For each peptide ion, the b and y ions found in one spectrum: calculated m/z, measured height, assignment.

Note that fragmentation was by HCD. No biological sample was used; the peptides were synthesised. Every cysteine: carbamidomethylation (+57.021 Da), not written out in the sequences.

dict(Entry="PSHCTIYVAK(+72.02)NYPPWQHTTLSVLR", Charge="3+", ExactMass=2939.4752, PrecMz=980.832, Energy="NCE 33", mz_array=[1711.891, 1434.785, 1337.732, 1240.680, 1054.600, 926.542, 789.483, 717.896, 688.435, 669.370, 474.303, 175.119], intensity_array=[6, 69, 37, 8, 19, 28, 20, 100, 7, 11, 8, 20], ann=["y14", "y12", "y11", "y10", "y9", "y8", "y7", "y12^2+", "y6", "y11^2+", "y4", "y1"])

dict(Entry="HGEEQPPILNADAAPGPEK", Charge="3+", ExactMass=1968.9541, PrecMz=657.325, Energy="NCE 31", mz_array=[1195.632, 1082.548, 1001.505, 969.464, 888.421, 855.421, 799.384, 784.384, 775.337, 695.372, 678.284, 669.357, 651.310, 646.846, 598.320, 593.796, 581.231, 558.278, 541.777, 527.282, 485.235, 453.173, 444.714, 430.230, 428.214, 388.172, 373.208, 339.646, 324.130, 291.119, 276.155, 264.145, 195.088, 187.108, 147.113], intensity_array=[1, 11, 14, 33, 36, 17, 1, 26, 2, 11, 11, 14, 1, 2, 13, 5, 100, 1, 1, 55, 3, 5, 1, 7, 5, 19, 6, 43, 4, 5, 4, 3, 3, 1, 49], ann=["y12", "y11", "b9", "y10", "b8", "y9", "b16^2+", "y8", "b7", "y14^2+", "b6", "y7", "b12^2+", "y13^2+", "y6", "b11^2+", "b5", "b10^2+", "y11^2+", "y5", "y10^2+", "b4", "b8^2+", "y4", "y9^2+", "b7^2+", "y3", "b6^2+", "b3", "b5^2+", "y2", "y5^2+", "b2", "y3^2+", "y1"])

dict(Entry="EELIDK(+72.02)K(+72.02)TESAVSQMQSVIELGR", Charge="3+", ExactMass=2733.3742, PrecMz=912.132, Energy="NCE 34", mz_array=[1247.641, 1032.551, 901.510, 773.452, 587.351, 474.267, 345.224, 259.092, 232.140, 175.119], intensity_array=[92, 60, 55, 83, 26, 40, 29, 41, 19, 100], ann=["y11", "y9", "y8", "y7", "y5", "y4", "y3", "b2", "y2", "y1"])

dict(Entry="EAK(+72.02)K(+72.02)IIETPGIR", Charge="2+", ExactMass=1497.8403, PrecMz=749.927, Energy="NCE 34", mz_array=[1298.768, 1098.652, 898.536, 785.452, 714.403, 672.367, 649.888, 601.319, 543.325, 442.277, 401.203, 345.224, 201.087, 175.119], intensity_array=[5, 56, 100, 93, 5, 46, 5, 11, 40, 35, 34, 2, 3, 22], ann=["y10", "y9", "y8", "y7", "b5", "y6", "y10^2+", "b4", "y5", "y4", "b3", "y3", "b2", "y1"])

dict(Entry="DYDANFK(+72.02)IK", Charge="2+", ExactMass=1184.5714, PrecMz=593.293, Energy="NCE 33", mz_array=[907.488, 792.461, 726.273, 721.424, 607.381, 465.162, 460.313, 394.124, 279.098, 260.197, 147.113], intensity_array=[100, 45, 2, 32, 27, 2, 28, 22, 39, 16, 22], ann=["y7", "y6", "b6", "y5", "y4", "b4", "y3", "b3", "b2", "y2", "y1"])

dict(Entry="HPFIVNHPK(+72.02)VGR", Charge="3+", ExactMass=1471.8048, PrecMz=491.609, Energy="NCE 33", mz_array=[1238.700, 1091.632, 978.548, 879.480, 845.442, 765.437, 708.383, 668.380, 628.378, 619.854, 594.340, 546.320, 531.325, 495.271, 489.778, 440.243, 423.224, 383.222, 382.187, 354.695, 331.209, 314.692, 235.119, 232.140, 175.119], intensity_array=[2, 8, 19, 21, 3, 15, 14, 14, 100, 15, 2, 14, 15, 3, 9, 7, 3, 7, 2, 1, 12, 48, 25, 5, 9], ann=["y10", "y9", "y8", "y7", "b7", "y6", "b6", "y11^2+", "y5", "y10^2+", "b5", "y9^2+", "y4", "b4", "y8^2+", "y7^2+", "b7^2+", "y6^2+", "b3", "b6^2+", "y3", "y5^2+", "b2", "y2", "y1"])

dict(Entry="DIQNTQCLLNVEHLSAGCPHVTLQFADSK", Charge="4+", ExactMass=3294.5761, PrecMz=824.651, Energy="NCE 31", mz_array=[1765.854, 1617.769, 1590.782, 1531.727, 1530.737, 1459.700, 1428.679, 1413.189, 1402.678, 1362.665, 1299.636, 1298.636, 1242.648, 1218.621, 1162.079, 1145.595, 1144.531, 1105.537, 1086.525, 1076.001, 1048.515, 1027.475, 1023.162, 1021.487, 1008.536, 998.981, 980.476, 959.465, 947.460, 942.462, 934.460, 909.468, 908.779, 883.431, 866.093, 865.930, 812.750, 809.388, 808.420, 783.372, 775.055, 765.872, 763.356, 737.360, 730.354, 701.843, 700.326, 699.346, 695.336, 623.309, 621.828, 573.301, 572.267, 567.277, 471.220, 420.209, 357.177, 349.172, 348.172, 234.145, 229.118, 147.113], intensity_array=[1, 4, 1, 2, 3, 4, 1, 2, 1, 2, 9, 14, 21, 13, 16, 5, 1, 26, 1, 1, 12, 4, 5, 1, 23, 7, 20, 5, 1, 13, 41, 46, 14, 1, 33, 16, 21, 31, 25, 2, 19, 13, 24, 16, 13, 5, 5, 11, 9, 9, 31, 8, 18, 24, 8, 13, 38, 24, 2, 100, 70, 17], ann=["b15", "y15", "y28^2+", "b27^2+", "y14", "y13", "b12", "y25^2+", "y12", "y24^2+", "b11", "y23^2+", "y11", "y22^2+", "y21^2+", "y10", "b20^2+", "y20^2+", "b9", "b19^2+", "y19^2+", "b18^2+", "y27^3+", "b27^3+", "y9", "y18^2+", "y26^3+", "b25^3+", "b17^2+", "y25^3+", "y17^2+", "y8", "y24^3+", "b15^2+", "y23^3+", "y16^2+", "y22^3+", "y15^2+", "y7", "b13^2+", "y21^3+", "y14^2+", "b20^3+", "y20^3+", "y13^2+", "y12^2+", "b6", "y19^3+", "y6", "y17^3+", "y11^2+", "y10^2+", "b5", "y5", "b4", "y4", "b3", "y3", "y6^2+", "y2", "b2", "y1"])

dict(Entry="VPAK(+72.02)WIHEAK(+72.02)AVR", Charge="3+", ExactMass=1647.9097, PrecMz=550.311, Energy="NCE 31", mz_array=[1452.796, 1181.643, 995.563, 904.504, 882.479, 775.428, 745.420, 726.902, 691.383, 688.372, 616.378, 591.325, 545.341, 517.277, 498.285, 452.756, 441.743, 345.224, 274.187, 268.166, 197.128, 175.119], intensity_array=[1, 6, 12, 1, 19, 40, 14, 25, 14, 1, 11, 6, 10, 100, 2, 1, 7, 4, 3, 2, 10, 26], ann=["y11", "y9", "y8", "b7", "y7", "y12^2+", "y6", "y11^2+", "y10^2+", "b11^2+", "y5", "y9^2+", "y4", "b8^2+", "y8^2+", "b7^2+", "y7^2+", "y3", "y2", "b3", "b2", "y1"])

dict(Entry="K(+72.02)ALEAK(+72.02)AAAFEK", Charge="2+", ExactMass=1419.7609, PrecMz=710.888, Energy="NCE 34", mz_array=[1220.652, 1149.615, 1036.531, 907.488, 836.451, 636.335, 565.298, 514.287, 494.261, 423.224, 385.245, 276.155, 272.160, 147.113], intensity_array=[31, 70, 45, 61, 30, 40, 34, 17, 33, 23, 72, 23, 76, 100], ann=["y11", "y10", "y9", "y8", "y7", "y6", "y5", "b4", "y4", "y3", "b3", "y2", "b2", "y1"])

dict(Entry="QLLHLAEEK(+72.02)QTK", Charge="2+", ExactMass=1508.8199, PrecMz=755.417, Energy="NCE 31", mz_array=[1268.684, 1155.600, 1134.615, 1018.542, 934.499, 905.457, 834.420, 805.457, 705.378, 691.388, 682.364, 676.414, 634.846, 605.377, 578.304, 576.335, 567.811, 509.774, 492.293, 453.232, 376.219, 355.234, 248.160, 242.150, 147.113], intensity_array=[11, 51, 3, 45, 2, 100, 11, 6, 21, 3, 11, 13, 8, 9, 46, 22, 9, 2, 26, 13, 17, 21, 24, 64, 72], ann=["y10", "y9", "b9", "y8", "b8", "y7", "y6", "b7", "y5", "y11^2+", "b11^2+", "b6", "y10^2+", "b5", "y9^2+", "y4", "b9^2+", "y8^2+", "b4", "y7^2+", "y3", "b3", "y2", "b2", "y1"])

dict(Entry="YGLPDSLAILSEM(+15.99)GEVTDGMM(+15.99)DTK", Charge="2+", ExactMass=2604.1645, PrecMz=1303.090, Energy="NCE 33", mz_array=[1199.492, 914.359, 817.409, 698.285, 633.288, 510.223, 248.160, 221.092, 147.113], intensity_array=[20, 48, 45, 100, 21, 31, 32, 30, 18], ann=["y11", "y8", "b8", "y6", "b6", "y4", "y2", "b2", "y1"])

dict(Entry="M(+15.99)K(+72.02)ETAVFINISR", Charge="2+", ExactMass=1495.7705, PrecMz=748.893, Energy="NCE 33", mz_array=[1349.742, 1149.626, 1020.584, 919.536, 848.499, 749.430, 748.355, 649.286, 602.362, 578.249, 489.278, 477.201, 375.235, 348.159, 262.151, 175.119], intensity_array=[9, 100, 92, 51, 47, 88, 4, 4, 19, 6, 21, 24, 6, 65, 10, 35], ann=["y11", "y10", "y9", "y8", "y7", "y6", "b6", "b5", "y5", "b4", "y4", "b3", "y3", "b2", "y2", "y1"])

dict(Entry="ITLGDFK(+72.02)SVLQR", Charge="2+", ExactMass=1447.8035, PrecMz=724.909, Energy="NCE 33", mz_array=[1335.727, 1234.679, 1121.595, 1064.573, 949.547, 802.478, 668.367, 617.843, 602.362, 515.330, 475.277, 416.262, 401.743, 303.178, 215.139, 175.119], intensity_array=[16, 53, 100, 22, 43, 38, 3, 5, 57, 13, 4, 18, 3, 10, 33, 25], ann=["y11", "y10", "y9", "y8", "y7", "y6", "y11^2+", "y10^2+", "y5", "y4", "y7^2+", "y3", "y6^2+", "y2", "b2", "y1"])

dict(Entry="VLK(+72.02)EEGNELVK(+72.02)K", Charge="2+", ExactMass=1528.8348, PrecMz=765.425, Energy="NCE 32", mz_array=[1430.774, 1317.690, 1117.573, 988.531, 971.468, 859.488, 842.425, 802.467, 715.891, 688.424, 659.348, 592.314, 559.381, 559.290, 542.318, 446.297, 413.276, 347.229, 213.160, 147.113], intensity_array=[2, 62, 92, 85, 18, 52, 3, 13, 8, 5, 44, 3, 23, 9, 9, 54, 80, 100, 33, 50], ann=["y11", "y10", "y9", "y8", "b8", "y7", "b7", "y6", "y11^2+", "y5", "y10^2+", "b10^2+", "y4", "y9^2+", "b4", "y3", "b3", "y2", "b2", "y1"])